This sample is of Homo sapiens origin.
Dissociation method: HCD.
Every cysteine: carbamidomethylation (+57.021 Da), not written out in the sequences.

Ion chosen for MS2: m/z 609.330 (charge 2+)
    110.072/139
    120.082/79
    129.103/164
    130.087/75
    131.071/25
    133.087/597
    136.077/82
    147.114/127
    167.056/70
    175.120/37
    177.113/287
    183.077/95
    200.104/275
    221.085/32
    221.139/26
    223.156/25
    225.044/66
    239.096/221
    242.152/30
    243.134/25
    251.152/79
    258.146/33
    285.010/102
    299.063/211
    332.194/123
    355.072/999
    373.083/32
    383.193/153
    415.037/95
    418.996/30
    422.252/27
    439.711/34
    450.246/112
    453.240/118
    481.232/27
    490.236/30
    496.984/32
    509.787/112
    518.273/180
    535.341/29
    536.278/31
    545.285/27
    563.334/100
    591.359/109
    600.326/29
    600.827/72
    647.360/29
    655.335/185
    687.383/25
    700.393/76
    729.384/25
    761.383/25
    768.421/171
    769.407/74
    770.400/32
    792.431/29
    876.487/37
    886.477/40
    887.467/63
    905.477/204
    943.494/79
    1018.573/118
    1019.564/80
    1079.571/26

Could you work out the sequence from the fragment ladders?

From precursor m/z 609.330 and charge 2+, the neutral mass comes to 1216.645 Da.

y series, read from the C-terminus, beginning at water plus a proton (19.018):
y1 147.114: +128.096 = K
y3 332.194: +185.080 = tentatively A + N, or G + Q, order unknown
y4 518.273: +186.079 = W
y5 655.335: +137.062 = H
y6 768.421: +113.086 = L/I
y7 905.477: +137.056 = H
y8 1018.573: +113.096 = L/I
Remaining mass between the last y ion and MH+: 199.08 = tentatively A + Q, order unknown

b ions, from the N-terminus, starting at a proton (1.007):
b2 200.104: +199.097 = tentatively A + Q, order unknown
b4 450.246: +250.142 = tentatively H + L/I, order unknown
b5 563.334: +113.088 = L/I
b6 700.393: +137.059 = H
b7 886.477: +186.084 = W
b8 943.494: +57.017 = G
(MH+ - H2O) less the final b ion: 256.15 = tentatively K + Q, order unknown

b 943.494 plus y 147.114 differs from the neutral mass plus two protons by 128.05 = Q

Result: <199.097>LHLHWGQK, incomplete where a mass is shown. Mass does not tell L from I, so L stands for either.

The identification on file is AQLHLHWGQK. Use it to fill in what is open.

Gap 199.097 -> AQ (199.096)
Whole peptide: calculated 1216.647 Da, measured 1216.645.

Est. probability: 99%
Peak assignments:
imm(H): 110.07
y1-18: 129.10
y1-17: 130.09
y1: 147.11
b2-17: 183.08
b2: 200.10
y2-17: 258.15
y3: 332.19
a4: 422.25
b4: 450.25
y7^2: 453.24
y8^2: 509.79
y4: 518.27
a5: 535.34
b9^2: 536.28
b5: 563.33
precursor-18^2: 600.33
precursor-17^2: 600.83
y5: 655.34
b6: 700.39
y6: 768.42
b7: 886.48
y7: 905.48
b8: 943.49
y8: 1018.57